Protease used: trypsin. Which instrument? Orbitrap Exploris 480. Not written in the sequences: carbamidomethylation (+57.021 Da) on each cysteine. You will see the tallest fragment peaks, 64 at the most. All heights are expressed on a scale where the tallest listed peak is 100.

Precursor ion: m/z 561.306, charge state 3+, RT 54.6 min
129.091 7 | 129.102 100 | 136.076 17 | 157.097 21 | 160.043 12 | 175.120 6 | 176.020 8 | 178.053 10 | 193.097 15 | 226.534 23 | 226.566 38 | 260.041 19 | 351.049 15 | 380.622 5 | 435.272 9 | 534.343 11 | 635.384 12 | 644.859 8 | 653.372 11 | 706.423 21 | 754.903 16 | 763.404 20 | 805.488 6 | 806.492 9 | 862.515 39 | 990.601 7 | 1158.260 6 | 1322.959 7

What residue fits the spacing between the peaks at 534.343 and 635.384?
Spacing 101.041 -> threonine (T), residue mass 101.048.

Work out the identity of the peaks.
175.120 -> y1 +R | 435.272 -> y3 +LF | 534.343 -> y4 +V | 635.384 -> y5 +T | 706.423 -> y6 +A | 805.488 -> y7 +V | 862.515 -> y8 +G | 990.601 -> y9 +K | 653.372 -> y12²⁺ +SNN | 763.404 -> y14²⁺ +GY | 157.097 -> b2 +GV | 644.859 -> y12-NH3²⁺ | 754.903 -> y14-NH3²⁺ | 129.102 -> a2 | 136.076 -> imm. Y

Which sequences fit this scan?
GVGYSNNKGVATVLFR 0.99

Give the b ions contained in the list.
b2.

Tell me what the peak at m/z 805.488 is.
The ion y7 gives the peak at m/z 805.488; it corresponds to the last 7 residues (VATVLFR), charge 1+.

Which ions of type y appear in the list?
y1, y3, y4, y5, y6, y7, y8, y9, y12 and y14.